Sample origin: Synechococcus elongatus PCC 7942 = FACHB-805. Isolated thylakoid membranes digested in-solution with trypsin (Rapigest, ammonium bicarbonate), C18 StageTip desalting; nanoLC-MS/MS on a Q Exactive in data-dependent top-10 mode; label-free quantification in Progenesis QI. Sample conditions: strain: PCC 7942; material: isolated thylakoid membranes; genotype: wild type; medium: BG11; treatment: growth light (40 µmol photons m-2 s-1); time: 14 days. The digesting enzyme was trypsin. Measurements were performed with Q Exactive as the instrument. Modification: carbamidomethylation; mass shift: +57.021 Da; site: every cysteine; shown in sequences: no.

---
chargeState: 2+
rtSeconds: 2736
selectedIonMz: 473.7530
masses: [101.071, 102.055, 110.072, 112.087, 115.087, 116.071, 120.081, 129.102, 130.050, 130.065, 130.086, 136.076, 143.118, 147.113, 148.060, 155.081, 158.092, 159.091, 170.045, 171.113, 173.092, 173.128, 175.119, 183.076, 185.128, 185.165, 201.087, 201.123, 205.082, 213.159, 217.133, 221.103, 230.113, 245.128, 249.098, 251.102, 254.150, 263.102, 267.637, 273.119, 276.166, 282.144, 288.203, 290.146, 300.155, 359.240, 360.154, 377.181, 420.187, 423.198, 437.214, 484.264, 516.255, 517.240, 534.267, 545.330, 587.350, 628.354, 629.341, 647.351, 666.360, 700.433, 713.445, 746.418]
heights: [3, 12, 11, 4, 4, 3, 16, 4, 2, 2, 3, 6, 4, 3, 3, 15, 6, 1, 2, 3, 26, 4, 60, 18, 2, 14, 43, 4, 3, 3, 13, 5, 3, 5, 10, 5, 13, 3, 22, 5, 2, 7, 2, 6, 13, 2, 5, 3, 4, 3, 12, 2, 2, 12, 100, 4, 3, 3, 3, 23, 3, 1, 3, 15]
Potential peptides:
* EAVLPFDR | 99%
PTMs: none
Calculated mass: 945.4920 Da
Error: -0.6 ppm
Bonds covered: 6 of 7
Species: Synechococcus elongatus
Neutral mass: 945.491 Da
Stretches of unproven order: E1-A2
Fragment matches: 102.055 = a1, 112.087 = imm R-NH3, 120.081 = imm F, 143.118 = internal-AV-CO, 158.092 = y1-NH3, 171.113 = internal-AV, 173.092 = a2, 175.119 = y1, 183.076 = b2-H2O, 185.165 = internal-VL-CO, 201.087 = b2, 213.159 = internal-VL, 217.133 = internal-PF-CO, 245.128 = internal-PF, 263.102 = internal-FD, 267.637 = y4++, 273.119 = y2-NH3, 282.144 = b3-H2O, 290.146 = y2, 300.155 = b3, 360.154 = internal-PFD, 420.187 = y3-NH3, 437.214 = y3, 516.255 = y4-H2O, 517.240 = y4-NH3, 534.267 = y4, 629.341 = y5-H2O, 647.351 = y5, 746.418 = y6